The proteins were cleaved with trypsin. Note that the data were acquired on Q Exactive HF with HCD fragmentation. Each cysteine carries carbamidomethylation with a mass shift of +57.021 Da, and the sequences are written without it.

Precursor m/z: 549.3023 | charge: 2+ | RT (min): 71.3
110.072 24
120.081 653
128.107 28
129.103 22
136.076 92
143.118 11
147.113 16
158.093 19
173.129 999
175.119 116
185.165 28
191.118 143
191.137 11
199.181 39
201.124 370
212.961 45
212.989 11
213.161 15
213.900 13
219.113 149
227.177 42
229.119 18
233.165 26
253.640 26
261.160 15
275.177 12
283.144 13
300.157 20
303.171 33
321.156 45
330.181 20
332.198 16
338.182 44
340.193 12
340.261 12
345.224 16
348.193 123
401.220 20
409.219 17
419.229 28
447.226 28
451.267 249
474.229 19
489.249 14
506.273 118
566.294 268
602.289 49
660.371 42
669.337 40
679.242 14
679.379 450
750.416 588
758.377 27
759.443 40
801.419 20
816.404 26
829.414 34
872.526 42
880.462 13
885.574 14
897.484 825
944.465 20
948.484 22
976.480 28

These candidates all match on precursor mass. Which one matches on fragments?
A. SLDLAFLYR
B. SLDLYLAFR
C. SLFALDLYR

C, namely SLFALDLYR.

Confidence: 99%
Marked peaks:
120.08	imm F
136.08	imm Y
158.09	y(1)-NH3
173.13	a(2)
175.12	y(1)
191.12	internal-FA-CO
201.12	b(2)
219.11	internal-FA
229.12	internal-LD
233.17	internal-LF-CO
261.16	internal-LF
300.16	internal-ALD
321.16	y(2)-NH3
330.18	b(3)-H2O
332.20	internal-LFA
338.18	y(2)
340.19	y(5)++
348.19	b(3)
401.22	b(4)-H2O
419.23	b(4)
447.23	internal-FALD
451.27	y(3)
566.29	y(4)
679.38	y(5)
750.42	y(6)
880.46	y(7)-NH3
897.48	y(7)